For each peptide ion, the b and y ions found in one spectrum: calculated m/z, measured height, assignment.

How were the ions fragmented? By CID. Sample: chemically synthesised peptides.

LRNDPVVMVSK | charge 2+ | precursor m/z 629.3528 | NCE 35
234.145   16 (y2)
270.192   2 (b2)
282.165   1 (y5++)
333.213   10 (y3)
348.195   2 (b6++)
380.225   1 (y7++)
384.235   3 (b3)
397.730   5 (b7++)
437.739   1 (y8++)
463.250   14 (b8++)
464.254   22 (y4)
499.262   100 (b4)
512.784   6 (b9++)
556.300   7 (b10++)
563.322   9 (y5)
572.811   2 (y10++)
596.315   2 (b5)
662.391   1 (y6)
695.383   14 (b6)
759.443   72 (y7)
794.452   38 (b7)
874.470   2 (y8)
925.492   40 (b8)
988.513   5 (y9)
1024.561   40 (b9)
1111.593   14 (b10)
1144.614   1 (y10)

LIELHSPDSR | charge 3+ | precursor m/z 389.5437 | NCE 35
131.579   1 (y2++)
175.119   5 (y1)
189.093   1 (y3++)
227.175   27 (b2)
237.619   2 (y4++)
262.151   19 (y2)
281.135   2 (y5++)
303.684   2 (b5++)
347.200   3 (b6++)
349.664   5 (y6++)
356.218   2 (b3)
377.178   4 (y3)
395.727   1 (b7++)
406.206   6 (y7++)
453.240   14 (b8++)
469.302   1 (b4)
470.728   100 (y8++)
474.231   5 (y4)
527.270   16 (y9++)
561.263   4 (y5)
606.361   1 (b5)
693.393   1 (b6)
698.322   1 (y6)
811.406   1 (y7)

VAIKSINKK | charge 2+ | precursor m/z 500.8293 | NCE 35
147.113   14 (y1)
171.113   18 (b2)
250.166   1 (b5++)
275.208   17 (y2)
284.197   10 (b3)
295.187   1 (y5++)
359.235   15 (y6++)
389.251   12 (y3)
412.292   11 (b4)
415.777   100 (y7++)
427.777   8 (b8++)
451.295   51 (y8++)
502.335   1 (y4)
589.367   95 (y5)
612.408   22 (b6)
717.462   57 (y6)
726.451   20 (b7)
830.546   35 (y7)
854.546   75 (b8)
901.583   4 (y8)

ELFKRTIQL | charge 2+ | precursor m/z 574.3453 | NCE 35
243.134   46 (b2)
260.160   17 (y2)
337.703   1 (b5++)
373.245   6 (y3)
379.748   17 (y6++)
388.227   7 (b6++)
390.202   4 (b3)
453.282   100 (y7++)
474.292   2 (y4)
508.798   75 (b8++)
509.824   91 (y8++)
630.393   42 (y5)
674.398   4 (b5)
758.488   47 (y6)
775.446   7 (b6)
888.530   53 (b7)
905.557   35 (y7)
1016.589   1 (b8)

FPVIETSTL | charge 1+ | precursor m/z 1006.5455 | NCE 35
320.182   1 (y3)
344.197   26 (b3)
421.229   9 (y4)
457.281   44 (b4)
550.272   9 (y5)
586.324   100 (b5)
663.356   38 (y6)
687.371   88 (b6)
762.424   4 (y7)
774.403   39 (b7)
859.477   10 (y8)
875.451   42 (b8)

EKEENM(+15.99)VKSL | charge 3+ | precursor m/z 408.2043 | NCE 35
132.102   5 (y1)
174.118   1 (y3++)
219.134   12 (y2)
223.652   4 (y4++)
258.145   1 (b2)
258.619   1 (b4++)
297.170   34 (y5++)
315.640   1 (b5++)
347.229   46 (y3)
354.191   13 (y6++)
387.187   50 (b3)
389.158   3 (b6++)
418.713   1 (y7++)
438.692   1 (b7++)
446.297   100 (y4)
483.234   2 (y8++)
502.740   1 (b8++)
516.230   1 (b4)
546.255   6 (b9++)
547.282   1 (y9++)
593.333   8 (y5)
630.273   1 (b5)
707.376   1 (y6)
777.308   1 (b6)
876.377   1 (b7)

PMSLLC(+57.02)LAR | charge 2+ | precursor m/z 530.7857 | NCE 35
175.119   3 (y1)
229.101   16 (b2)
246.156   5 (y2)
316.133   9 (b3)
359.240   5 (y3)
373.223   1 (y6++)
416.739   1 (y7++)
429.217   8 (b4)
482.259   2 (y8++)
519.271   28 (y4)
542.301   5 (b5)
632.355   32 (y5)
702.331   2 (b6)
745.439   14 (y6)
815.415   4 (b7)
832.471   100 (y7)
886.453   3 (b8)
963.511   10 (y8)

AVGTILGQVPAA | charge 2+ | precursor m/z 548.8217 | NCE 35
161.092   1 (y2)
171.113   1 (b2)
228.134   1 (b3)
258.145   60 (y3)
329.182   2 (b4)
357.213   32 (y4)
442.266   11 (b5)
485.272   5 (y5)
542.293   76 (y6)
555.350   2 (b6)
612.372   3 (b7)
655.377   17 (y7)
740.430   41 (b8)
768.461   4 (y8)
839.499   100 (b9)
869.509   1 (y9)
926.531   2 (y10)
936.551   1 (b10)
1007.588   2 (b11)
1025.599   1 (y11)

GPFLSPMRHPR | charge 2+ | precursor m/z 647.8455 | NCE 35
272.172   40 (y2)
302.150   42 (b3)
348.690   6 (y5++)
397.216   18 (y6++)
409.231   61 (y3)
415.234   14 (b4)
440.732   28 (y7++)
497.274   26 (y8++)
502.266   36 (b5)
512.263   12 (b9++)
560.790   14 (b10++)
565.332   24 (y4)
570.808   23 (y9++)
599.319   25 (b6)
619.335   49 (y10++)
696.372   5 (y5)
730.359   8 (b7)
793.425   40 (y6)
880.457   29 (y7)
886.460   84 (b8)
993.541   12 (y8)
1023.519   100 (b9)
1120.572   25 (b10)
1140.609   7 (y9)